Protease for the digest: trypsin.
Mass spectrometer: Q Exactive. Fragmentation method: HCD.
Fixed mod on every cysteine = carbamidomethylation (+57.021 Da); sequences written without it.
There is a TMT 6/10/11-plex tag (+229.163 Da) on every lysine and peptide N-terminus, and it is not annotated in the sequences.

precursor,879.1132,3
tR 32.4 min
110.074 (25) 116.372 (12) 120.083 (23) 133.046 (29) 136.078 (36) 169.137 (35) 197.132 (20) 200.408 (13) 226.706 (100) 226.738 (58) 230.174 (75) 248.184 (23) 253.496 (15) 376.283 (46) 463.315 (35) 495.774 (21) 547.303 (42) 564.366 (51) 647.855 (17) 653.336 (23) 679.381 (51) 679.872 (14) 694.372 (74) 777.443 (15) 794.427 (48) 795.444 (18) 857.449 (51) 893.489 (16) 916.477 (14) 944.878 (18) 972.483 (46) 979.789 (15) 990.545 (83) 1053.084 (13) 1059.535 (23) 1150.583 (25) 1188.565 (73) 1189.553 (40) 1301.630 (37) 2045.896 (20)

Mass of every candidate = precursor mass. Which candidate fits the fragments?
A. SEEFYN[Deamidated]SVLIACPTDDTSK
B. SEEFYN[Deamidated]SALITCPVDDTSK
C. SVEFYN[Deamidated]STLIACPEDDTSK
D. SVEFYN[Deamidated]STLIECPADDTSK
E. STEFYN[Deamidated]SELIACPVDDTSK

The answer is E. Totals of matched b and y ions: 5 for A, 9 for B, 6 for C, 6 for D and 15 for E.

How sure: high
Matched peaks: 990.545 [y_7], 230.174 [tag ion], 694.372 [b_4], 1188.565 [b_8], 857.449 [b_5], 564.366 [y_3], 679.381 [y_4], 794.427 [y_5], 376.283 [y_1], 972.483 [b_6], 547.303 [b_3], 1189.553 [b_8 iso1], 1301.630 [b_9], 136.078 [Y immonium], 169.137 [PV-CO internal], 463.315 [y_2], 133.046 [C(cam) immonium], 1150.583 [y_8], 120.083 [F immonium], 495.774 [y_7²⁺], 197.132 [PV internal], 893.489 [y_6]